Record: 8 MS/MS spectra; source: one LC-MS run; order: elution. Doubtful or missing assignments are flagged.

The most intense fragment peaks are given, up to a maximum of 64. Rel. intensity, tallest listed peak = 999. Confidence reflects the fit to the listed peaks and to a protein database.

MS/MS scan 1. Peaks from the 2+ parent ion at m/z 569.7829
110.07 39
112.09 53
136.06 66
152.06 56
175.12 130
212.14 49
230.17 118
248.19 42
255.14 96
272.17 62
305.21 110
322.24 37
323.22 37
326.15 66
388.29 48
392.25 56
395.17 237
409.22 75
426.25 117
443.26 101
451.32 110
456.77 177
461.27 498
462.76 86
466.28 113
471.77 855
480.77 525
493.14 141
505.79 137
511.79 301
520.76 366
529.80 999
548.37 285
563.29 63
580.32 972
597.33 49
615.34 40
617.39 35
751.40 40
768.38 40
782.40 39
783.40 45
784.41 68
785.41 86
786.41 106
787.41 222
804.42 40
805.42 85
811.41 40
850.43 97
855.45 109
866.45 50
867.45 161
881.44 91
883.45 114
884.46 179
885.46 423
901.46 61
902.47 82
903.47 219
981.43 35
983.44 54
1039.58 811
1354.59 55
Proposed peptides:
- [TMTpro]-SS[Phospho]PGPGPR - confident, 98%
Formula: C39[13C]7H77N12[15N]2O17P
Theoretical neutral mass: 1137.5504 Da
Explained intensity: 21%
Bonds covered: 5 of 7
From protein: Zinc finger protein ZFPM1 (Zfpm1, O35615)
Peak labels:
- 580.32: y(6)+
- 461.27: b(2)-H3PO4+
- 175.12: y(1)+
- 426.25: y(4)+
- 305.21: cleaved tag
- 255.14: y(2)-NH3+
- 409.22: y(4)-NH3+
- 563.29: y(6)-NH3+
- 272.17: y(2)+
- 392.25: b(1)+
- 112.09: immonium R-NH3
- 615.34: b(4)-H3PO4+

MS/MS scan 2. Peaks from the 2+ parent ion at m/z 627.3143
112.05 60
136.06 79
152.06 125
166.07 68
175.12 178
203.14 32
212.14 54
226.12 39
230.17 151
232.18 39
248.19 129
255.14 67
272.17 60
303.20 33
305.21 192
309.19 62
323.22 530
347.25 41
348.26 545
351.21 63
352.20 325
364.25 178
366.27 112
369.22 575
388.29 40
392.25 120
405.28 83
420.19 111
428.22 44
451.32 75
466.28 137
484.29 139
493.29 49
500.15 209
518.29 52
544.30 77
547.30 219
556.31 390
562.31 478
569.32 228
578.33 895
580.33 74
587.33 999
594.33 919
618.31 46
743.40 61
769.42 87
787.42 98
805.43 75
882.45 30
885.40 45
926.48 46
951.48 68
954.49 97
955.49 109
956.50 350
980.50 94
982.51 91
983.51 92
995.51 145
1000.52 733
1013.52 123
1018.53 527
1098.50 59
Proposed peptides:
- [TMTpro]-STS[Phospho]PQPPR - confident, 99%
Formula: C44[13C]7H86N13[15N]2O19P
Theoretical neutral mass: 1252.6138 Da
Explained intensity: 36%
Bonds covered: 6 of 7
From protein: Transcription factor HIVEP2 (Hivep2, Q3UHF7)
Peak labels:
- 594.33: y(5)+
- 578.33: parent-H3PO4++
- 369.22: y(3)+
- 562.31: b(3)-H3PO4+
- 352.20: y(3)-NH3+
- 305.21: cleaved tag
- 364.25: a(1)+
- 175.12: y(1)+
- 392.25: b(1)+
- 787.42: b(5)-H3PO4+
- 255.14: y(2)-NH3+
- 351.21: y(3)-H2O+
- 272.17: y(2)+
- 493.29: b(2)+
- 618.31: parent-H2O++
- 885.40: b(5)+

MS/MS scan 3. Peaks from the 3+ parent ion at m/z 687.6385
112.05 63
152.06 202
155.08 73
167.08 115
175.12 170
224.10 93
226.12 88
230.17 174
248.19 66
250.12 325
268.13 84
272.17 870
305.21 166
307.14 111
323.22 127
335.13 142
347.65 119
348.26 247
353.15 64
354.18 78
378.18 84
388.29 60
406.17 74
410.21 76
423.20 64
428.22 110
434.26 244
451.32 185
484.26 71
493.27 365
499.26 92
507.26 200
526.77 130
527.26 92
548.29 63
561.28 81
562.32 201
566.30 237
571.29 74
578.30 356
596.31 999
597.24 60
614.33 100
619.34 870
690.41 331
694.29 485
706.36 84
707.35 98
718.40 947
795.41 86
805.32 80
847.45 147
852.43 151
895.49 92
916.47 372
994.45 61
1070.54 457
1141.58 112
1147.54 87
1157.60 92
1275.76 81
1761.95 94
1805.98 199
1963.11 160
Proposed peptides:
- [TMTpro]-EQGVES[Phospho]PGAQPASS[Phospho]PR - probable, 90%
- [TMTpro]-EQGVES[Phospho]PGAQPAS[Phospho]SPR - unlikely, 10%
Same sequence; the site is what is uncertain.
Formula: C73[13C]7H132N22[15N]2O35P2
Theoretical neutral mass: 2059.8938 Da
Explained intensity: 59%
Bonds covered: 9 of 15
From protein: Alpha-taxilin (Txlna, Q6PAM1)
Peak labels under the best match:
- 596.31: y(6)-H3PO4+
- 718.40: b(4)+
- 272.17: y(2)+
- 619.34: b(3)+
- 694.29: y(6)+
- 1070.54: b(8)-H3PO4+
- 916.47: b(6)-H3PO4+
- 690.41: a(4)+
- 434.26: b(1)+
- 562.32: b(2)+
- 175.12: y(1)+
- 305.21: cleaved tag
- 852.43: y(9)-H3PO4+
- 847.45: b(5)+
- 347.65: y(6)++
- 1141.58: b(9)-H3PO4+
- 428.22: y(4)-H3PO4+
- 499.26: y(5)-H3PO4+
- 226.12: internal-QP
- 795.41: y(8)-H3PO4+
- 805.32: y(7)-NH3+
- 354.18: internal-PGAQ
- 155.08: internal-PG
- 597.24: y(5)+

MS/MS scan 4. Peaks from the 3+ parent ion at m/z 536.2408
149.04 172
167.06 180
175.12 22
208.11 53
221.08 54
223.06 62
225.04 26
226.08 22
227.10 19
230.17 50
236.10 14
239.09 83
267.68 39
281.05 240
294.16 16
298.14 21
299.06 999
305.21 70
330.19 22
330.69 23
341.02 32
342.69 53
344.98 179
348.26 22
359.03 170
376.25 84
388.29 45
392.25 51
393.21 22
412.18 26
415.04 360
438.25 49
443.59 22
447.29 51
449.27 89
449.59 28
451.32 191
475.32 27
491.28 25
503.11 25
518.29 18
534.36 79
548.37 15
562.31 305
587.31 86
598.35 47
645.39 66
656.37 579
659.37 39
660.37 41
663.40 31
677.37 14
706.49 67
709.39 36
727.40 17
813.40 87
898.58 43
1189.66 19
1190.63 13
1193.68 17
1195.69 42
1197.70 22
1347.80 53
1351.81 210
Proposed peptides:
- [TMTpro]-SGS[Phospho]S[Phospho]PEM[Oxidation]K[TMTpro] - probable, 90%
Formula: C48[13C]14H107N11[15N]4O27P2S
Theoretical neutral mass: 1605.7008 Da
Explained intensity: 11%
Bonds covered: 5 of 7
From protein: Serine/arginine repetitive matrix protein 2 (Srrm2, Q8BTI8)
Peak labels:
- 451.32: y(1)+
- 449.27: b(2)+
- 534.36: y(2)-CH4SO+
- 305.21: cleaved tag
- 392.25: b(1)+
- 598.35: y(2)+
- 709.39: y(3)-H2O+
- 663.40: y(3)-CH4SO+
- 518.29: b(3)-H3PO4+
- 727.40: y(3)+

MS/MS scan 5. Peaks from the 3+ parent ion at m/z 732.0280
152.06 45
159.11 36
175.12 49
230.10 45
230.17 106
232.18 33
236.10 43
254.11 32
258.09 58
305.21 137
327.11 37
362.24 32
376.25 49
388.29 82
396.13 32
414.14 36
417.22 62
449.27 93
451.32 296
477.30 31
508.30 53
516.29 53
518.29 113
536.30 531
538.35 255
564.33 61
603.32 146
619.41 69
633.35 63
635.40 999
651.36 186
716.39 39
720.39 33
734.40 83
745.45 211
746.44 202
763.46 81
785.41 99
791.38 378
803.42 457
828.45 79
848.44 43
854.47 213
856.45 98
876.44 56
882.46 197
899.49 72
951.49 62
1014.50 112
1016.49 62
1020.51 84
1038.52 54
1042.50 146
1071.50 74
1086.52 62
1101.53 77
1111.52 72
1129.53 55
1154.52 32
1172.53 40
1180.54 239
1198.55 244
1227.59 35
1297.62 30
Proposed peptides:
- [TMTpro]-GSSPTS[Phospho]PC[Carbamidomethyl]SSVQPSK[TMTpro] - probable, 90%
- [TMTpro]-GSSPTSPC[Carbamidomethyl]S[Phospho]SVQPSK[TMTpro] - unlikely, 5%
Same sequence; the site is what is uncertain.
Formula: C76[13C]14H151N20[15N]4O34PS
Theoretical neutral mass: 2193.0634 Da
Explained intensity: 49%
Bonds covered: 9 of 14
From protein: Double-stranded RNA-binding protein Staufen homolog 2 (Stau2, Q8CJ67)
Peak labels under the best match:
- 635.40: y(3)+
- 536.30: b(3)+
- 803.42: b(6)-H3PO4+
- 451.32: y(1)+
- 538.35: y(2)+
- 745.45: y(4)-H2O+
- 746.44: y(4)-NH3+
- 305.21: cleaved tag
- 518.29: b(3)-H2O+
- 449.27: b(2)+
- 734.40: b(5)+
- 763.46: y(4)+
- 633.35: b(4)+
- 258.09: internal-PC[Carbamidomethyl]
- 508.30: a(3)+
- 230.10: internal-PC[Carbamidomethyl]-CO
- 716.39: b(5)-H2O+
- 362.24: b(1)+

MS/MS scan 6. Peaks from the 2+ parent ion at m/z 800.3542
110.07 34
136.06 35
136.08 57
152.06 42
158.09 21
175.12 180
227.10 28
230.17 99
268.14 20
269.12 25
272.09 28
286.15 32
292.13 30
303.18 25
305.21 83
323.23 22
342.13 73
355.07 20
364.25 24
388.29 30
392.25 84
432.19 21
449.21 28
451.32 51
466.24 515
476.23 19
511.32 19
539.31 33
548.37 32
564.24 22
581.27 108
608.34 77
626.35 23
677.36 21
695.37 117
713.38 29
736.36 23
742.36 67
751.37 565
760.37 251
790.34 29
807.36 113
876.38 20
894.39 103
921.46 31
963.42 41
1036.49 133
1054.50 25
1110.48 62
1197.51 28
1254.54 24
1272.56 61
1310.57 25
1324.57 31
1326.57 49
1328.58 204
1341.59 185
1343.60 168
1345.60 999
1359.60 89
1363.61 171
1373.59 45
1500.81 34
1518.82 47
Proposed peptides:
- [TMTpro]-SFSS[Phospho]PEDYQR - possible, 55%
- [TMTpro]-SFS[Phospho]SPEDYQR - possible, 40%
Same sequence; the site is what is uncertain.
From protein: RNA-binding protein 7 (Rbm7, Q9CQT2)
Peak labels under the best match:
- 751.37: parent-H3PO4++
- 466.24: y(3)+
- 175.12: y(1)+
- 1036.49: b(7)-H3PO4+
- 695.37: b(4)-H3PO4+
- 807.36: y(6)+
- 581.27: y(4)+
- 392.25: b(1)+
- 305.21: cleaved tag
- 608.34: b(3)-H2O+
- 342.13: internal-PED
- 1110.48: y(9)-H3PO4+
- 136.08: immonium Y
- 963.42: y(8)-H3PO4+
- 539.31: b(2)+
- 286.15: y(2)-NH3+
- 921.46: b(6)-H3PO4+
- 292.13: internal-YQ
- 790.34: y(6)-NH3+
- 449.21: y(3)-NH3+
- 227.10: internal-PE
- 303.18: y(2)+
- 364.25: a(1)+
- 626.35: b(3)+
- 564.24: y(4)-NH3+
- 158.09: y(1)-NH3+
- 876.38: y(7)-H3PO4+
- 511.32: a(2)+

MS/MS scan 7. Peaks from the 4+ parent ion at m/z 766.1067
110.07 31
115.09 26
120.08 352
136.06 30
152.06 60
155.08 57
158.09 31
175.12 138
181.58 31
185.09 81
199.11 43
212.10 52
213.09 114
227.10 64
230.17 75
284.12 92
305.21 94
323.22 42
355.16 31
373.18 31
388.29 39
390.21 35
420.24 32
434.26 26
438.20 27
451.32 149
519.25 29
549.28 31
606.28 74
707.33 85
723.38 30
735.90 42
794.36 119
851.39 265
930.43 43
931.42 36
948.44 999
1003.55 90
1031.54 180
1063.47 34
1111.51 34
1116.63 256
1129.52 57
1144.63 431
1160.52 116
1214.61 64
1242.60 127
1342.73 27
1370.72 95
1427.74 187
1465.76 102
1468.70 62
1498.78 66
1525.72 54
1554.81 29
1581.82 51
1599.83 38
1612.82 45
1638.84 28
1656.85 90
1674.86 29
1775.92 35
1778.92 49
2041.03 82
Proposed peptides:
- [TMTpro]-EDS[Phospho]RGSLIPEGATGFPDPGSTSENTR - possible, 60%
- [TMTpro]-EDSRGS[Phospho]LIPEGATGFPDPGSTSENTR - possible, 40%
Same sequence; the site is what is uncertain.
From protein: Dedicator of cytokinesis protein 11 (Dock11, A2AF47)
Peak labels under the best match:
- 948.44: y(9)+
- 1144.63: b(8)-H3PO4+
- 120.08: immonium F
- 851.39: y(8)+
- 1427.74: b(11)-H3PO4+
- 1031.54: b(7)-H3PO4+
- 175.12: y(1)+
- 1242.60: b(8)+
- 794.36: y(7)+
- 1160.52: y(11)+
- 213.09: internal-PD
- 1370.72: b(10)-H3PO4+
- 305.21: cleaved tag
- 284.12: internal-PEG
- 1656.85: b(14)-H3PO4+
- 707.33: y(6)+
- 185.09: internal-PD-CO
- 606.28: y(5)+
- 1498.78: b(12)-H3PO4+
- 1214.61: a(8)+
- 227.10: internal-PE
- 1468.70: b(10)+
- 155.08: internal-PG
- 1129.52: b(7)+
- 1525.72: b(11)+
- 930.43: y(9)-H2O+
- 199.11: internal-PE-CO
- 1599.83: b(13)-H3PO4+
- 931.42: y(9)-NH3+
- 390.21: y(3)+
- 1063.47: y(10)+
- 1111.51: b(7)-H2O+
- 373.18: y(3)-NH3+
- 549.28: b(2)+
- 355.16: internal-PEGA
- 158.09: y(1)-NH3+
- 519.25: y(4)+
- 434.26: b(1)+

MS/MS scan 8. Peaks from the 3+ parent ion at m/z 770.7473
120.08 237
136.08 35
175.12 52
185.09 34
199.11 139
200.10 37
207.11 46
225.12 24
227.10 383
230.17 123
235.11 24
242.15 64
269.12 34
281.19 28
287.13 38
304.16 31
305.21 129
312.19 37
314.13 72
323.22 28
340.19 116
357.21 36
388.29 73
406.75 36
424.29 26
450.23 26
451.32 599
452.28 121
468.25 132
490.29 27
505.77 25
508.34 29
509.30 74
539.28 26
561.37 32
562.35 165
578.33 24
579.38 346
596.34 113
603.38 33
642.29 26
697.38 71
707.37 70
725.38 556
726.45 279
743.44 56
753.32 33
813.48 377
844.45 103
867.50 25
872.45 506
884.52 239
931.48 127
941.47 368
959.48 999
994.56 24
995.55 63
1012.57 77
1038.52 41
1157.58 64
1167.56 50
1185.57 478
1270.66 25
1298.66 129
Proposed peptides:
- [TMTpro]-FGSEFSPELQASFQK[TMTpro] - confident, 99%
Formula: C94[13C]14H162N20[15N]4O31
Theoretical neutral mass: 2309.2189 Da
Explained intensity: 91%
Bonds covered: 13 of 14
From protein: Hemoglobin fetal subunit beta (P02081)
Peak labels:
- 959.48: b(6)+
- 451.32: y(1)+
- 725.38: b(4)+
- 872.45: b(5)+
- 1185.57: b(8)+
- 227.10: internal-PE
- 813.48: y(4)+
- 941.47: b(6)-H2O+
- 579.38: y(2)+
- 726.45: y(3)+
- 884.52: y(5)+
- 120.08: immonium F
- 562.35: y(2)-NH3+
- 199.11: internal-PE-CO
- 468.25: internal-PELQ
- 305.21: cleaved tag
- 1298.66: b(9)+
- 931.48: a(6)+
- 452.28: b(1)+
- 340.19: internal-PEL
- 596.34: b(3)+
- 844.45: a(5)+
- 1012.57: y(6)+
- 509.30: b(2)+
- 314.13: internal-SPE
- 697.38: a(4)+
- 707.37: b(4)-H2O+
- 1157.58: a(8)+
- 242.15: internal-LQ
- 995.55: y(6)-NH3+
- 1167.56: b(8)-H2O+
- 207.11: internal-FS-CO
- 1038.52: b(7)-H2O+
- 287.13: internal-QAS
- 200.10: internal-QA
- 185.09: internal-SP
- 269.12: internal-QAS-H2O
- 561.37: y(2)-H2O+
- 539.28: internal-PELQA
- 424.29: a(1)+
- 1270.66: a(9)+
- 867.50: y(5)-NH3+
- 235.11: internal-FS
- 578.33: b(3)-H2O+
- 994.56: y(6)-H2O+

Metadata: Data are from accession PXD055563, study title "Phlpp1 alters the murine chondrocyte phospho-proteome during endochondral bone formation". The origin of the sample is Mus musculus. The proteins underwent trypsin digestion. Source instrument: Orbitrap Fusion Lumos.